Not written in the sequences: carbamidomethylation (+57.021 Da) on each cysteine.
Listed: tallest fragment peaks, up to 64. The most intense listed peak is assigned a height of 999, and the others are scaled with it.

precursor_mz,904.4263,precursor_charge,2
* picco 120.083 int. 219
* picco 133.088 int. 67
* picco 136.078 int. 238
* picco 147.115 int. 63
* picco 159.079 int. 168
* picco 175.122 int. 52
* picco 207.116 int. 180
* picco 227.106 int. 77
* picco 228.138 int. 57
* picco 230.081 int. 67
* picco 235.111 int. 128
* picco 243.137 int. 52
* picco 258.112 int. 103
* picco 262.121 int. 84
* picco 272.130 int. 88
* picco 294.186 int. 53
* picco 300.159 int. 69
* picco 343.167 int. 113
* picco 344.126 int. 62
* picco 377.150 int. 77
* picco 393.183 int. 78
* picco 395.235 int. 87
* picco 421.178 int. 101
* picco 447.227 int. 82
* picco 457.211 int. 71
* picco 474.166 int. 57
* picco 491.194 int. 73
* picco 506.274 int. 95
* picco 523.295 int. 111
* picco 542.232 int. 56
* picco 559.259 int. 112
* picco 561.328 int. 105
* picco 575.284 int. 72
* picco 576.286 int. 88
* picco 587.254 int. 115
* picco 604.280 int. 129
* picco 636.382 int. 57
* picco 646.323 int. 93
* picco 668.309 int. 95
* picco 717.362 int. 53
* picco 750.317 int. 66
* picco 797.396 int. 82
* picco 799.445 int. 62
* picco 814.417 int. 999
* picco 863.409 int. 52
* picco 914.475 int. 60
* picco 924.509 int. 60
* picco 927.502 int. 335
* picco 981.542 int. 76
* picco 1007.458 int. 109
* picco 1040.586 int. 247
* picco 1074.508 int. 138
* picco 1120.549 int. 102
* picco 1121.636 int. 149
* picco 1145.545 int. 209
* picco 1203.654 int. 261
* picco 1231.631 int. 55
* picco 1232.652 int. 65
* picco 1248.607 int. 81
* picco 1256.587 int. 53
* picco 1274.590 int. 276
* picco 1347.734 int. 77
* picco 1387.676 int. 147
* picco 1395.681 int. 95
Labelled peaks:
- 147.12: y1 +K
- 294.19: y2 +F
- 395.24: y3 +T
- 523.30: y4 +Q
- 636.38: y5 +I
- 799.45: y6 +Y
- 914.48: y7 +D
- 1074.51: y8 +C
- 1145.55: y9 +A
- 1274.59: y10 +E
- 1387.68: y11 +I
- 235.11: b2 +YA
- 421.18: b4 +N[+0.9840]A
- 506.27: y4-NH3
- 1256.59: y10-H2O
- 207.12: a2
- 393.18: a4
- 258.11: int. AN[+0.9840]A
- 300.16: int. N[+0.9840]AI
- 120.08: imm(F)
- 136.08: imm(Y)
Likeliest peptide: YAN[+0.9840]AIEACDYIQTFK, probability 98%
Chemical formula: C81H118N18O27S | Precursor error: +13.6 ppm | Cleavages seen: 12 of 14 | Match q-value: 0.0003 | Organism: Carnobacterium divergens | Observed mass: 1806.838 Da

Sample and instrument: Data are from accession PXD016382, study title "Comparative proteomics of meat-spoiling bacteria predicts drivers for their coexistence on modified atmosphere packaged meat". Recorded for this sample: material: bacterial cells; medium: meat simulation medium; time: exponential growth phase. Cleaved with trypsin. Acquisition: HCD on Q Exactive HF-X.